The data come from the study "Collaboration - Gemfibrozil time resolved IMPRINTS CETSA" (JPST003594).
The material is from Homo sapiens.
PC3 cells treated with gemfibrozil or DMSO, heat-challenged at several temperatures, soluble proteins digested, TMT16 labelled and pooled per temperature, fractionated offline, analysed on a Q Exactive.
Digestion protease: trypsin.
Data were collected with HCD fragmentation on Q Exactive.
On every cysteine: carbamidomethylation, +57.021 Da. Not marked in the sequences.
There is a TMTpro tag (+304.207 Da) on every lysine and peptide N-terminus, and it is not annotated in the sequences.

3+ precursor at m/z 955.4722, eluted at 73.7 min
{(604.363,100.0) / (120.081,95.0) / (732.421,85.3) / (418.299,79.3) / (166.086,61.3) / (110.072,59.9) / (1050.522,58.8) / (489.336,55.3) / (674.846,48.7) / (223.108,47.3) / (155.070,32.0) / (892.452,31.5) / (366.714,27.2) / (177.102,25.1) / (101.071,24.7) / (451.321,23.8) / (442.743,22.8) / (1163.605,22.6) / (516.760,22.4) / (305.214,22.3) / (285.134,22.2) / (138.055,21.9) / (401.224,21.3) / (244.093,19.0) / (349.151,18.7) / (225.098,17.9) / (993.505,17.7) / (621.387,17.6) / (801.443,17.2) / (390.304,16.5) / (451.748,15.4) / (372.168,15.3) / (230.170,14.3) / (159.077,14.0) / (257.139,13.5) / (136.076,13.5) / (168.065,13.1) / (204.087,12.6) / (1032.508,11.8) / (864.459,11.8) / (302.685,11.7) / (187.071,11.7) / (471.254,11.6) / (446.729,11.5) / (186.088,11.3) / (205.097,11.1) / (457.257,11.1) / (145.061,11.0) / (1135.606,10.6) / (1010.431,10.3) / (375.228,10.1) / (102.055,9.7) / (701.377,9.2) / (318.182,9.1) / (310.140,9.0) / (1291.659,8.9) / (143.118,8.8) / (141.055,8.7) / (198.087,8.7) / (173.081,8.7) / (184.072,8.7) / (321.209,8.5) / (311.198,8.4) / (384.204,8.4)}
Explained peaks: 166.086 is y1 +F, 223.108 is y2 +G, 310.140 is y3 +S, 1010.431 is y11, 418.299 is b1 +L, 489.336 is b2 +A, 604.363 is b3 +D, 732.421 is b4 +Q, 892.452 is b5 +C, 993.505 is b6 +T, 1050.522 is b7 +G, 1163.605 is b8 +L, 1291.659 is b9 +Q, 205.097 is y2-H2O, 349.151 is y4-H2O, 1032.508 is b7-H2O, 390.304 is a1, 864.459 is a5, 1135.606 is a8, 145.061 is internal GS, 159.077 is internal TG, 186.088 is internal QG, 187.071 is internal AD, 225.098 is internal HS, 244.093 is internal DQ, 257.139 is internal FH-CO, 285.134 is internal FH, 318.182 is internal GFL, 372.168 is internal FHS, 384.204 is internal VFH, 101.071 is Imm-Q, 110.072 is Imm-H, 120.081 is Imm-F, 305.214 is cleaved tag
Top hit: LADQCTGLQGFLVFHSFGGGTGSGF, probability 0.99
Elemental formula: C123[13C]7H191N31[15N]2O38S
Precursor error: +0.8 ppm
Matched intensity: 68%
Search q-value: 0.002
Observed mass: 2863.395 Da
Cleavage: one end was not made by the enzyme
Order not fixed by the main ion series: G10-F14, H15-G22